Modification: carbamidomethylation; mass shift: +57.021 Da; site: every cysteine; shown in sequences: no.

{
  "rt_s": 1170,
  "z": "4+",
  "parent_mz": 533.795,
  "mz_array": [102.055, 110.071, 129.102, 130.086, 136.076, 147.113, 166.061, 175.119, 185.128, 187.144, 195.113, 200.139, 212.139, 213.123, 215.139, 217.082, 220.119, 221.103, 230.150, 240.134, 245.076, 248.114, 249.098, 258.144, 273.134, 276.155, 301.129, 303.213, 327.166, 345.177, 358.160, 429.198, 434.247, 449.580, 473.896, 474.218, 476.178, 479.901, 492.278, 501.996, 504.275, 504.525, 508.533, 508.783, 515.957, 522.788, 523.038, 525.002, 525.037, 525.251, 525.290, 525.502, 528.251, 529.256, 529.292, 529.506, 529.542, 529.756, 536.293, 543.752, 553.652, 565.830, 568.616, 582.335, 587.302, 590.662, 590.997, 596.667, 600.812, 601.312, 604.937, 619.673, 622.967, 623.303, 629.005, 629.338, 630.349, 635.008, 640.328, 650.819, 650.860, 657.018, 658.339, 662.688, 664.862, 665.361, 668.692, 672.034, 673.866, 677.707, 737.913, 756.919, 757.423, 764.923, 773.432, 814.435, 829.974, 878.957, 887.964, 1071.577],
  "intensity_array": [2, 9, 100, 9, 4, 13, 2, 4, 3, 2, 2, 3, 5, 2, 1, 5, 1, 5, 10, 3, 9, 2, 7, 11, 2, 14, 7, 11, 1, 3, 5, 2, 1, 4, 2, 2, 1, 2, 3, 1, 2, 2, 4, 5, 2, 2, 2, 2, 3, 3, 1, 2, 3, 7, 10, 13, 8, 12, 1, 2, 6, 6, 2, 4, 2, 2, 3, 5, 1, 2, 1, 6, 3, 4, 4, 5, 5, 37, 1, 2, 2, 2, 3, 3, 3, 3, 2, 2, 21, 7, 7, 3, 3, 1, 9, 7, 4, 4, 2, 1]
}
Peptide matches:
#1 TKDELAKSEAKRKELEEK (0.99)
Modifications: none
Theoretical neutral mass: 2131.1485 Da
Explained intensity: 66%
Order taken from the database: A10-E16
Marked peaks:
y1-H2O	129.102
y16(3+)	635.008
y11(2+)	673.866
y2	276.155
y1	147.113
y2-H2O	258.144
precursor-H2O(4+)	529.292
b2	230.150
int DE	245.076
y1-NH3	130.086
y13(2+)	773.432
precursor-NH3(4+)	529.542
y17(3+)	677.707
y12(2+)	737.913
b16(3+)	619.673
y14(3+)	553.652
y9(2+)	565.830
y15(3+)	596.667
int DEL	358.160
y10(2+)	630.349
int SE	217.082
y17(4+) M+1	508.783
b2-H2O	212.139
y17(4+)	508.533
y11(3+)	449.580
y14(2+)	829.974
b17(3+)	662.688
y11-H2O(2+) M+1	665.361
y11-H2O(2+)	664.862
int AK	200.139
b6	658.339
b3	345.177
y12(3+)	492.278
int LA	185.128
b4	474.218
y13(3+)	515.957
b2-NH3	213.123
b5	587.302
int DELA	429.198
Imm-E	102.055
b6-H2O	640.328
b3-H2O	327.166
y13-NH3(2+)	764.923

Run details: The sample comes from Homo sapiens. Proteins were subjected to digestion with trypsin. Acquired with HCD fragmentation.